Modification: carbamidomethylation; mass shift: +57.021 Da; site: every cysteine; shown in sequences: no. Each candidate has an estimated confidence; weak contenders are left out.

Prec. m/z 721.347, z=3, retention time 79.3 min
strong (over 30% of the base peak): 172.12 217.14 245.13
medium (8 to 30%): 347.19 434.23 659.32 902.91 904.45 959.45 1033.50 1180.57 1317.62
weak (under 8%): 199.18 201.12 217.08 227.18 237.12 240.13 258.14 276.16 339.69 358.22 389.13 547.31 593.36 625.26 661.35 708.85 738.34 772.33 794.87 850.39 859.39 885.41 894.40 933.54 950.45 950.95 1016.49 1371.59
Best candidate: MLLSEGDVHFEGWNLSAEK
Confidence: 0.99
Modifications: none
Theoretical neutral mass: 2161.0150 Da
Matched intensity: 83%
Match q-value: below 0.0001
Species: Myxococcus xanthus
Precursor neutral mass: 2161.019 Da
Stretches of unproven order: M1-L2, G6-D7, G12-W13, E18-K19
Peak annotations: 199.18 internal LL-CO; 201.12 internal LS; 217.08 internal SE; 217.14 a2; 227.18 internal LL; 245.13 b2; 258.14 y2-H2O; 276.16 y2; 347.19 y3; 358.22 b3; 389.13 internal SEGD; 434.23 y4; 547.31 y5; 659.32 y11++; 661.35 y6; 708.85 y12++; 794.87 y14++; 850.39 y15-H2O++; 859.39 y15++; 894.40 y16-NH3++; 902.91 y16++; 904.45 y8; 950.45 y17-H2O++; 950.95 y17-H2O++ isotope; 959.45 y17++; 1033.50 y9; 1180.57 y10; 1317.62 y11

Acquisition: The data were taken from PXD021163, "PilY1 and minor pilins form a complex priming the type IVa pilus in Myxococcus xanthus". The sample is from Myxococcus xanthus DK 1622. Proteins were cut into peptides with trypsin. Acquisition instrument: Q Exactive.